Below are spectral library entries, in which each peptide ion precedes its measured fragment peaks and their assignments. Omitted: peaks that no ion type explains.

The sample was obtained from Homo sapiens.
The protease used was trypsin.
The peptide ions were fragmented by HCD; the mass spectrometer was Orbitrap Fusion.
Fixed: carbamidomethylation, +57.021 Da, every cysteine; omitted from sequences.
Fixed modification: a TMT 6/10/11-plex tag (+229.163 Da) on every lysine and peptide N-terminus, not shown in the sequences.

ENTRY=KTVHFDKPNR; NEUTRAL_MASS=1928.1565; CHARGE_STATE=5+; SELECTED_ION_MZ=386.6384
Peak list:
120.080 | 98 imm. F
175.118 | 31 y1
193.610 | 7 y3^2+
212.102 | 9 int PN
230.170 | 100 tag ion
294.214 | 22 b1^2+
308.872 | 5 b4^3+
344.741 | 77 b2^2+
369.186 | 11 y3-NH3
372.235 | 70 y4^2+
381.546 | 8 y7^3+
394.275 | 89 b3^2+
396.238 | 15 b6^3+
421.242 | 7 y5-NH3^2+
429.752 | 53 y5^2+
462.804 | 31 b4^2+
494.776 | 6 y6-NH3^2+
503.285 | 74 y6^2+
571.813 | 6 y7^2+
593.852 | 5 b6^2+
620.362 | 8 int FDK
688.475 | 5 b2
787.546 | 6 b3
//
Estimated confidence: high

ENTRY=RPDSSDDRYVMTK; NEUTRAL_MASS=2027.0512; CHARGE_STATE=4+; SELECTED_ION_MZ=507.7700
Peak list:
136.075 | 75 imm. Y
193.639 | 16 b1^2+
213.088 | 7 int PD
230.170 | 56 tag ion
299.678 | 100 b3^2+
376.275 | 45 y1
386.272 | 6 b1
386.861 | 19 b8^3+
444.224 | 51 b6^2+
477.322 | 62 y2
501.738 | 36 b7^2+
513.801 | 24 y6^2+
581.324 | 14 b3-NH3
598.353 | 8 b3
608.363 | 48 y3
652.805 | 30 b9-NH3^2+
672.351 | 8 y9^2+
715.858 | 26 y10^2+
870.487 | 13 y5
887.449 | 9 b6
//
Estimated confidence: high

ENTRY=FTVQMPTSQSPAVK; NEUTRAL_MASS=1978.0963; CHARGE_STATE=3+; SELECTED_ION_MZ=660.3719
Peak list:
120.080 | 19 imm. F
141.102 | 10 int PA-CO
169.096 | 11 int PA
171.112 | 11 int AV
181.097 | 8 int PT-H2O
198.087 | 7 int SQ-H2O
199.107 | 13 int PT
216.098 | 14 int SQ
230.170 | 63 tag ion
256.130 | 5 int SPA
303.129 | 5 int SQS
322.220 | 15 y4^2+
349.244 | 7 a1
376.274 | 68 y1
475.343 | 34 y2
478.285 | 18 b2
546.380 | 25 y3
549.359 | 7 a3
577.352 | 35 b3
643.432 | 73 y4
677.419 | 17 a4
705.411 | 100 b4
730.462 | 26 y5
819.428 | 5 b5-NH3
836.452 | 54 b5
//
Estimated confidence: high

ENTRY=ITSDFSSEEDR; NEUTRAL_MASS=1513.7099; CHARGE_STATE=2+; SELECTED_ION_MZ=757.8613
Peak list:
120.080 | 14 imm. F
158.092 | 15 y1-NH3
175.118 | 91 y1
230.169 | 100 tag ion
273.119 | 11 y2-NH3
286.104 | 3 int TSD-H2O
290.145 | 29 y2
304.113 | 5 int TSD
315.258 | 26 a1
343.253 | 29 b1
419.187 | 12 y3
444.300 | 8 b2
531.332 | 5 b3
635.258 | 4 y5
646.359 | 51 b4
722.293 | 7 y6
748.855 | 8 precursor-H2O^2+
765.431 | 3 a5
793.427 | 12 b5
851.348 | 4 y7-H2O
852.468 | 3 a6
862.453 | 4 b6-H2O
869.361 | 47 y7
880.463 | 10 b6
984.388 | 4 y8
1068.545 | 5 a8
1071.421 | 11 y9
1096.533 | 10 b8
1154.458 | 4 y10-H2O
1172.464 | 31 y10
1225.574 | 5 b9
//
Estimated confidence: high